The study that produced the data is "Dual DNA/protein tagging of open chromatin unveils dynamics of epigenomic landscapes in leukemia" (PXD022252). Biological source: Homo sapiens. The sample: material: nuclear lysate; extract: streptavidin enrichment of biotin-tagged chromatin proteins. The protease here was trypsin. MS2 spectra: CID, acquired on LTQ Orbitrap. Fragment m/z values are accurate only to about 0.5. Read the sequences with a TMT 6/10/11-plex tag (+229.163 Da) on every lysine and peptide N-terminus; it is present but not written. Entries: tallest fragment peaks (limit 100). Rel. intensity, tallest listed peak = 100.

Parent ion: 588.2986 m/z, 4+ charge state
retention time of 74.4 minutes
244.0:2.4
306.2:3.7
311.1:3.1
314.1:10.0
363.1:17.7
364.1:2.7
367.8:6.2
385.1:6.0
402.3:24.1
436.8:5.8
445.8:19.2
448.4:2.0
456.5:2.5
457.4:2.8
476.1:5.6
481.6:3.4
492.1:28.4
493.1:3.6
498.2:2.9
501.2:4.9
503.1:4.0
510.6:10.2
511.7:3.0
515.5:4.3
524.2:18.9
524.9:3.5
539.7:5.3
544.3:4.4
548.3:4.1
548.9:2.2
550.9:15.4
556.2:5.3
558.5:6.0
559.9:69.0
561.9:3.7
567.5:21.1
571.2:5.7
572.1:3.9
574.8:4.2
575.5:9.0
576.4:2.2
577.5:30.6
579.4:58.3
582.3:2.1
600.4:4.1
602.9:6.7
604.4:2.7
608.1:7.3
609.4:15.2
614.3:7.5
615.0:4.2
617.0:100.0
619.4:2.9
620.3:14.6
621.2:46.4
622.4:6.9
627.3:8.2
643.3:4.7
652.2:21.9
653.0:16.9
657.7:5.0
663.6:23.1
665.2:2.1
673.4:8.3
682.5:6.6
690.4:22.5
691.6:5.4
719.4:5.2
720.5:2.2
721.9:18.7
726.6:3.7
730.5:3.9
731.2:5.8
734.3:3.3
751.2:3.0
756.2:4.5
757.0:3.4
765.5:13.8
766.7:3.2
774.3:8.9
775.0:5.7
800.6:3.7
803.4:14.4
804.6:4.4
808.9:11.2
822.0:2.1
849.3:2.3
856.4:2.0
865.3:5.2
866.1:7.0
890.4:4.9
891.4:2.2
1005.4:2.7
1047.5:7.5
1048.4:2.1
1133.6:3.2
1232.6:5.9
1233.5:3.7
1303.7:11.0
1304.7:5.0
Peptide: FVVDLSDQVAPTDIEEGMR (prob. 0.99)
Modified residues: only the fixed ones; Molecular formula: C99[13C]4H165N24[15N]O35S; Bonds covered: 13 of 18; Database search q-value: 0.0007; Source protein: 26S proteasome regulatory subunit 7 (PSMC2, P35998); Organism: Homo sapiens; Residues the ladder does not order: F1-D4, P11-T12, M18-R19
What each peak is: y2 = 306.2; y3 = 363.1; y3 M+1 = 364.1; b5++ = 402.3; b6++ = 445.8; y4 = 492.1; y4 M+1 = 493.1; y9++ = 524.2; y10-H2O++ = 550.9; y10++ = 559.9; y11++ = 609.4; b9++ = 617.0; y5 = 621.2; b10++ = 652.2; y12++ = 673.4; b4 = 690.4; b4 M+1 = 691.6; y13-H2O++ = 721.9; y6 = 734.3; y14-H2O++ = 765.5; y14++ = 774.3; b5 = 803.4; b5 M+1 = 804.6; b13++ = 808.9; y7 = 849.3; b6 = 890.4; b6 M+1 = 891.4; y9 = 1047.5; y9 M+1 = 1048.4; b8 = 1133.6; b9 = 1232.6; b9 M+1 = 1233.5; b10 = 1303.7; b10 M+1 = 1304.7